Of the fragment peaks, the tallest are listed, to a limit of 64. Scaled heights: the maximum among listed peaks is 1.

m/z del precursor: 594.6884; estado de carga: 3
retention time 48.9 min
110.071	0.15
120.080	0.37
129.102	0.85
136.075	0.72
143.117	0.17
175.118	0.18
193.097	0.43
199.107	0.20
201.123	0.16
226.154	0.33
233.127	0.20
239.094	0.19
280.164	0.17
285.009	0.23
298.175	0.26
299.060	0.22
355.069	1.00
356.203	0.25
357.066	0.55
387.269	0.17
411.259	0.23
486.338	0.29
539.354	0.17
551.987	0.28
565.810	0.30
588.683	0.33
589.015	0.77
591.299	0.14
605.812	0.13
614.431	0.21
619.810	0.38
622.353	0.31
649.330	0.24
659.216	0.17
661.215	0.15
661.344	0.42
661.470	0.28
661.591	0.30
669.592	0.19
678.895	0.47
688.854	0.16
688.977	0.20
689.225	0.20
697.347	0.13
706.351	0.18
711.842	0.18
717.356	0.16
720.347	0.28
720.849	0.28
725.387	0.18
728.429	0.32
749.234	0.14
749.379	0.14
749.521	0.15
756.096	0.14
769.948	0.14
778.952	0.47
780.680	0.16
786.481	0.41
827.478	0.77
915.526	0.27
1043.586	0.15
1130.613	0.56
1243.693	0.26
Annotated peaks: 175.118: y1 +R, 387.269: y3 +VI, 486.338: y4 +V, 614.431: y5 +K, 786.481: y7 +GD, 915.526: y8 +E, 1043.586: y9 +Q, 1130.613: y10 +S, 565.810: y10++, 1243.693: y11 +I, 622.353: y11++, 678.895: y12++ +I, 728.429: y13++ +V, 778.952: y14++ +T, 827.478: y15++ +P, 551.987: y15+++, 226.154: b2 +KP, 539.354: b5 +TVI, 769.948: y14-H2O++, 588.683: p-H2O+++, 589.015: p-NH3+++, 280.164: int(PTV-H2O), 298.175: int(PTV), 411.259: int(PTVI)
Possible identities:
* KPTVIISQEGDKVVIR, 0.99
Elemental formula: C79H140N22O24 | Theoretical neutral mass: 1781.0411 Da | Error: +1.3 ppm | Cleavages seen: 13 of 15 | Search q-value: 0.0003 | Protein's organism: Homo sapiens

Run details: The sample derives from Homo sapiens. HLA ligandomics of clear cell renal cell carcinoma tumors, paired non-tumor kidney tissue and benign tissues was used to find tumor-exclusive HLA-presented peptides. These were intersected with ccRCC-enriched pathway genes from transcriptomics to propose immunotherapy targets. Experimental condition: material: tumor tissue; clinical group: clear cell renal cell carcinoma; extract: HLA class II peptides (Tü39 and L243 immunoprecipitation). These are peptides measured without any protease digest. Recorded with HCD fragmentation (instrument: LTQ Orbitrap).